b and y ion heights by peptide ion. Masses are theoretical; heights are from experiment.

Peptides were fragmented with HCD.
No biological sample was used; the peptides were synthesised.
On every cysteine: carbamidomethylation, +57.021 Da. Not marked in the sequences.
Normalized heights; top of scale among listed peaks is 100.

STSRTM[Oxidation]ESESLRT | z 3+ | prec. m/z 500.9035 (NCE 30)
{120.066, 9.4} = y1, {189.087, 18.8} = b2, {267.138, 3.1} = b5^2,
{276.167, 9.4} = y2, {340.655, 6.2} = b6^2, {389.251, 10.9} = y3,
{405.177, 12.5} = b7^2, {411.204, 6.2} = y7^2, {432.220, 9.4} = b4,
{448.693, 6.2} = b8^2, {476.283, 76.6} = y4, {533.268, 4.7} = b5,
{605.325, 59.4} = y5, {613.296, 9.4} = y10^2, {656.812, 100.0} = y11^2,
{680.303, 20.3} = b6, {691.322, 6.2} = b12^2, {692.357, 48.4} = y6,
{707.336, 42.2} = y12^2, {809.346, 12.5} = b7, {821.400, 17.2} = y7,
{896.378, 6.2} = b8

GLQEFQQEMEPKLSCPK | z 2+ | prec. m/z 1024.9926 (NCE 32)
{147.113, 2.0} = y1, {171.113, 10.0} = b2, {244.166, 39.0} = y2,
{299.171, 28.0} = b3, {404.196, 22.0} = y3, {428.214, 29.0} = b4,
{491.228, 26.0} = y4, {575.282, 23.0} = b5, {604.312, 19.0} = y5,
{703.341, 11.0} = b6, {732.407, 2.0} = y6, {811.389, 21.0} = y13^2,
{829.460, 100.0} = y7, {875.911, 9.0} = y14^2, {939.940, 4.0} = y15^2,
{958.503, 26.0} = y8, {960.442, 10.0} = b8, {1089.543, 33.0} = y9,
{1218.586, 35.0} = y10, {1346.644, 24.0} = y11, {1474.703, 13.0} = y12,
{1558.757, 3.0} = b13

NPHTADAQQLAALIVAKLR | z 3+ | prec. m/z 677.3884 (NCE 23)
{482.218, 25.0} = b9^2, {574.278, 50.0} = b11^2, {586.404, 50.0} = y5,
{609.797, 50.0} = b12^2, {666.339, 50.0} = b13^2, {790.978, 75.0} = y15^2,
{812.572, 25.0} = y7, {841.502, 100.0} = y16^2, {910.031, 75.0} = y17^2,
{954.646, 25.0} = y9

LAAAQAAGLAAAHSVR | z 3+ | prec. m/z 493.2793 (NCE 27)
{175.119, 6.0} = y1, {185.128, 88.0} = b2, {249.643, 3.0} = y4^2,
{256.166, 45.0} = b3, {274.187, 3.0} = y2, {285.161, 5.0} = y5^2,
{320.680, 5.0} = y6^2, {327.203, 11.0} = b4, {356.198, 13.0} = y7^2,
{361.219, 13.0} = y3, {412.741, 5.0} = y8^2, {441.251, 30.0} = y9^2,
{455.261, 10.0} = b5, {476.770, 46.0} = y10^2, {498.278, 20.0} = y4,
{512.288, 82.0} = y11^2, {526.298, 5.0} = b6, {559.309, 1.0} = b13^2,
{569.315, 24.0} = y5, {576.318, 47.0} = y12^2, {597.336, 1.0} = b7,
{602.825, 1.0} = b14^2, {611.836, 55.0} = y13^2, {640.353, 35.0} = y6,
{647.355, 100.0} = y14^2, {654.357, 9.0} = b8, {682.873, 42.0} = y15^2,
{711.390, 46.0} = y7, {767.441, 1.0} = b9, {824.474, 9.0} = y8,
{881.495, 38.0} = y9, {952.532, 23.0} = y10, {1023.569, 17.0} = y11

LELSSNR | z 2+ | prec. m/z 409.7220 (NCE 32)
{175.119, 12.0} = y1, {243.134, 34.0} = b2, {289.162, 2.0} = y2,
{376.194, 9.0} = y3, {463.226, 41.0} = y4, {576.310, 100.0} = y5,
{705.353, 34.0} = y6

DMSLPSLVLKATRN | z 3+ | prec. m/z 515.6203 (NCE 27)
{247.075, 13.0} = b2, {334.107, 9.0} = b3, {390.210, 1.0} = y3,
{457.793, 1.0} = y8^2, {461.247, 4.0} = y4, {501.309, 3.0} = y9^2,
{549.835, 100.0} = y10^2, {589.342, 4.0} = y5, {606.377, 15.0} = y11^2,
{649.893, 77.0} = y12^2, {702.426, 5.0} = y6, {801.494, 3.0} = y7,
{1098.663, 2.0} = y10

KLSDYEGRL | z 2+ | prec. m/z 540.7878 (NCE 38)
{132.102, 5.4} = y1, {242.186, 6.5} = b2, {329.218, 1.1} = b3,
{345.224, 17.2} = y3, {444.245, 2.2} = b4, {474.267, 4.3} = y4,
{475.241, 3.2} = b8^2, {637.330, 43.0} = y5, {752.357, 11.8} = y6,
{793.373, 1.1} = b7, {839.389, 100.0} = y7, {952.473, 45.1} = y8

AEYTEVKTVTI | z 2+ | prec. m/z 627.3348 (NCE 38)
{132.102, 41.0} = y1, {201.087, 100.0} = b2, {233.150, 70.0} = y2,
{332.218, 2.0} = y3, {364.150, 13.0} = b3, {433.266, 2.0} = y4,
{465.198, 4.0} = b4, {561.361, 30.0} = y5, {594.241, 11.0} = b5,
{660.429, 12.0} = y6, {693.309, 6.0} = b6, {789.472, 7.0} = y7,
{890.519, 7.0} = y8, {922.452, 13.0} = b8

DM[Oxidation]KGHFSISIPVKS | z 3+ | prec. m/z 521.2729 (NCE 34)
{106.050, 15.0} = y1, {215.637, 11.0} = y4^2, {234.145, 97.0} = y2,
{263.070, 13.0} = b2, {293.126, 12.0} = b5^2, {333.213, 6.0} = y3,
{366.660, 13.0} = b6^2, {410.176, 29.0} = b7^2, {430.266, 100.0} = y4,
{448.186, 1.0} = b4, {466.718, 13.0} = b8^2, {510.234, 35.0} = b9^2,
{543.350, 9.0} = y5, {566.776, 16.0} = b10^2, {585.245, 18.0} = b5,
{586.327, 2.0} = y11^2, {615.303, 6.0} = b11^2, {630.382, 19.0} = y6,
{650.375, 6.0} = y12^2, {664.837, 2.0} = b12^2, {732.313, 3.0} = b6,
{743.466, 7.0} = y7, {819.345, 4.0} = b7, {830.498, 9.0} = y8,
{932.429, 3.0} = b8, {977.567, 1.0} = y9, {1019.461, 6.0} = b9,
{1132.546, 7.0} = b10

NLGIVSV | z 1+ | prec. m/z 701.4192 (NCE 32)
{205.118, 5.0} = y2, {228.134, 76.0} = b2, {285.156, 100.0} = b3,
{304.187, 5.0} = y3, {398.240, 34.0} = b4, {497.308, 5.0} = b5,
{584.340, 2.0} = b6

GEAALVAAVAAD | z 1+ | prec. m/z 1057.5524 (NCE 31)
{187.071, 4.0} = b2, {258.108, 33.0} = b3, {276.119, 6.0} = y3,
{329.146, 47.0} = b4, {442.230, 55.0} = b5, {517.262, 3.0} = y6,
{541.298, 48.0} = b6, {612.335, 76.0} = b7, {683.372, 100.0} = b8,
{782.441, 31.0} = b9, {853.478, 9.0} = b10

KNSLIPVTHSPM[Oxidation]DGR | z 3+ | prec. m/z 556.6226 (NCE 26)
{232.140, 23.0} = y2, {243.145, 3.0} = b2, {296.131, 3.0} = y5^2,
{327.203, 4.0} = b6^2, {408.177, 11.0} = y7^2, {443.261, 1.0} = b4,
{458.701, 13.0} = y8^2, {495.790, 8.0} = b9^2, {539.306, 21.0} = b10^2,
{556.345, 20.0} = b5, {556.761, 100.0} = y10^2, {591.255, 22.0} = y5,
{613.303, 9.0} = y11^2, {669.845, 4.0} = y12^2, {678.288, 21.0} = y6,
{713.361, 18.0} = y13^2, {718.864, 8.0} = b13^2, {752.466, 6.0} = b7,
{770.383, 29.0} = y14^2, {815.346, 9.0} = y7, {853.514, 7.0} = b8,
{916.394, 5.0} = y8, {1112.515, 10.0} = y10

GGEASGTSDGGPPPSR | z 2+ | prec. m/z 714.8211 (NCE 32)
{115.050, 22.0} = b2, {175.119, 7.0} = y1, {244.093, 50.0} = b3,
{315.130, 26.0} = b4, {359.204, 36.0} = y3, {402.162, 16.0} = b5,
{456.257, 29.0} = y4, {553.309, 74.0} = y5, {610.331, 22.0} = y6,
{667.352, 88.0} = y7, {782.379, 42.0} = y8, {869.411, 80.0} = y9,
{970.459, 43.0} = y10, {1027.480, 100.0} = y11, {1114.512, 94.0} = y12,
{1185.549, 19.0} = y13